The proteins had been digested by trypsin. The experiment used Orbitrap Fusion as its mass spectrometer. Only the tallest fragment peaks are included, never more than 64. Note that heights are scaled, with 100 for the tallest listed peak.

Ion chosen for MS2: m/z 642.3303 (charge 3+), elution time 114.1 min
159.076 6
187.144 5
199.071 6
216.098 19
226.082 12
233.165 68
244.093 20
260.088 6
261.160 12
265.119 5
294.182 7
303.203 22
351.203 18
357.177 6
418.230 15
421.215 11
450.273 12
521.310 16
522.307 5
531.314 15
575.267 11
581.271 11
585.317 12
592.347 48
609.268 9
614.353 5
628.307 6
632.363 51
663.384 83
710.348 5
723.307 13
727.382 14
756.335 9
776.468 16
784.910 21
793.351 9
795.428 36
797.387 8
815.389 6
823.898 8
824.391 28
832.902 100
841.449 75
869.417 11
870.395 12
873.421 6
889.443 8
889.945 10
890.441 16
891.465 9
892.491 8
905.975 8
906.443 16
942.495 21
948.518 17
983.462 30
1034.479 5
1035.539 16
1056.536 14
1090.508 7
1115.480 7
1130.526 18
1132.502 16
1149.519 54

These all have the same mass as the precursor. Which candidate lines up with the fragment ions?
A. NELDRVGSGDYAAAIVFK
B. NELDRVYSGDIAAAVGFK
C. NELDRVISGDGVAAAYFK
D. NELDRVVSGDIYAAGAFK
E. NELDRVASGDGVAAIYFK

Final answer: B, NELDRVYSGDIAAAVGFK. Match counts for b and y ions: 9 for A, 20 for B, 9 for C, 9 for D and 9 for E.

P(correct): 0.99
Ions assigned:
mz,ion
294.182,y2 +FK
351.203,y3 +G
450.273,y4 +V
521.310,y5 +A
261.160,y5++
592.347,y6 +A
663.384,y7 +A
776.468,y8 +I
948.518,y10 +GD
784.910,y15++
841.449,y16++ +L
905.975,y17++ +E
244.093,b2 +NE
357.177,b3 +L
628.307,b5 +DR
727.382,b6 +V
890.441,b7 +Y
1149.519,b10 +SGD
575.267,b10++
889.945,b17++
226.082,b2-H2O
710.348,b6-NH3
873.421,b7-NH3
1132.502,b10-NH3
216.098,a2
260.088,SGD internal